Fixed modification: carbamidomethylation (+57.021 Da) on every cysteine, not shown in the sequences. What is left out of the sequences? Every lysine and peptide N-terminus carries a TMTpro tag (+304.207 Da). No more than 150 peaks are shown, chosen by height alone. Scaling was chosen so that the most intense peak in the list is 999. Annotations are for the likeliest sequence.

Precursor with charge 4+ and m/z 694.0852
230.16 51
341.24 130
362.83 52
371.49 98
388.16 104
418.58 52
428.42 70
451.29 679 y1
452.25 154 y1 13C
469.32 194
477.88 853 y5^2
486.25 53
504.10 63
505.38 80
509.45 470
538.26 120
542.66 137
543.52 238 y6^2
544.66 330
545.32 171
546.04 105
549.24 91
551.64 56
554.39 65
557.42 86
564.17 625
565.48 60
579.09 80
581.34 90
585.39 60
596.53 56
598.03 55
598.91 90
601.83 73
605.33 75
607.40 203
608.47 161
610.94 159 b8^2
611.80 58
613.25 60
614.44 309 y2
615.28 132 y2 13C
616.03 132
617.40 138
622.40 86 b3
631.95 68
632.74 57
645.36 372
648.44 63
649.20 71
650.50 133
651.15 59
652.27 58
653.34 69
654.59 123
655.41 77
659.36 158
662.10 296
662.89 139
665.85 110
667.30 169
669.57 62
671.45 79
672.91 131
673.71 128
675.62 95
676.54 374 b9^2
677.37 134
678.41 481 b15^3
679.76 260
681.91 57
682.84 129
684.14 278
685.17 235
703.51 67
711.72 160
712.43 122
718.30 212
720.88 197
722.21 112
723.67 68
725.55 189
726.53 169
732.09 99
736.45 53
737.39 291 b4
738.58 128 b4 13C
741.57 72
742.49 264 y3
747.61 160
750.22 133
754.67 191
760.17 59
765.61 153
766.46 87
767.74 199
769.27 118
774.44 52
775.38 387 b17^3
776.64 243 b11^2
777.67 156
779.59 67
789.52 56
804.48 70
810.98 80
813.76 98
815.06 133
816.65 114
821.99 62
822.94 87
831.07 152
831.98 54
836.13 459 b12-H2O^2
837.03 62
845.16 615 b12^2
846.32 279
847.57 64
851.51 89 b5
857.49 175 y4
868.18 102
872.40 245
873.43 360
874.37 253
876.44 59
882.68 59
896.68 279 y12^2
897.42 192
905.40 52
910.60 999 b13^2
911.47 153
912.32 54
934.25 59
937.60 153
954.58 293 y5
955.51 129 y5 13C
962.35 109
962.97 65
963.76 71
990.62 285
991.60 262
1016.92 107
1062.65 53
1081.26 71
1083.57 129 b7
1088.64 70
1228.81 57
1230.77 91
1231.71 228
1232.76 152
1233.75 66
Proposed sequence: TSEDNMTHMVTHMPDQYK
Probability: 0.99
Formula: C105[13C]14H187N27[15N]4O38S3; Theoretical neutral mass: 2772.3167 Da; Backbone bonds with an ion: 14 of 17; Species: Homo sapiens; Neutral mass: 2772.312 Da; Order not fixed by the main ion series: T1-E3, V10-T11

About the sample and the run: Sample from Homo sapiens. Sample conditions: strain: HEK293A; material: cells; extract: streptavidin pulldown of biotinylated proteins; multiplexed conditions: Galphaq(Q209L)-TurboID, Galphaq(wild type)-TurboID, TurboID-CaaX control. Peptides were produced with trypsin as the protease. Recorded with CID fragmentation (instrument: Orbitrap Fusion). Fragment tolerance: 0.5 m/z.